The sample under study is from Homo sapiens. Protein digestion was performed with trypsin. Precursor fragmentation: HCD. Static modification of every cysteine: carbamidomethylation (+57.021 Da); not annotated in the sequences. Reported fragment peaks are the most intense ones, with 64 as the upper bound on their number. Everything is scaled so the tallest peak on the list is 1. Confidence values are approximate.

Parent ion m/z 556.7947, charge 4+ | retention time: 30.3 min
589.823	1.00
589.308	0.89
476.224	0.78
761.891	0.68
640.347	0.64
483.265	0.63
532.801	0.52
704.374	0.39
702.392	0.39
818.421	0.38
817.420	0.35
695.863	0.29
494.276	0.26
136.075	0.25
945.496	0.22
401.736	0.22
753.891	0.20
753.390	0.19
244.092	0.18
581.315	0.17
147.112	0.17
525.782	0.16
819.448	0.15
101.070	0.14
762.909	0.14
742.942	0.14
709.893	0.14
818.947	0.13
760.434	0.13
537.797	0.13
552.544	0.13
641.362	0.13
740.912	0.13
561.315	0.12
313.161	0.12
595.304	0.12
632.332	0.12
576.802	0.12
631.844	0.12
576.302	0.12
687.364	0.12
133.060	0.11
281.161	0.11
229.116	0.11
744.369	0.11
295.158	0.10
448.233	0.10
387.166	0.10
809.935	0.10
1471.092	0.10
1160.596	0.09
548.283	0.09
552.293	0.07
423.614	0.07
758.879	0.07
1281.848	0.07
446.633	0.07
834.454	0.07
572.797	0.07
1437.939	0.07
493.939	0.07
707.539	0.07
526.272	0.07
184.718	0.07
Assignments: 101.070: Imm-Q; 136.075: Imm-Y; 147.112: y1; 229.116: internal LD; 244.092: internal DQ; 295.158: b4++; 313.161: b2; 401.736: y7++; 448.233: a3; 476.224: b3; 483.265: y8++; 532.801: y9++; 552.293: p-H2O++++; 552.544: p-NH3++++; 561.315: a4; 581.315: y10-NH3++; 589.308: b4; 589.823: y10++; 640.347: y11++; 695.863: y12-NH3++; 702.392: b5; 704.374: y12++; 761.891: y13++; 817.420: b6; 818.421: y14++
First choice: [Acetyl]-RNYILDQTNVYGSAQRRK 99%
PTMs: acetylation on the N-terminus
Calculated monoisotopic mass: 2223.1509 Da
Mass error: -0.5 ppm
Matched intensity: 66%
Protein match: Heterogeneous nuclear ribonucleoprotein U-like protein 1 (HNRNPUL1, Q9BUJ2)
Species: Homo sapiens
Stretches of unproven order: R1-N2, G12-R17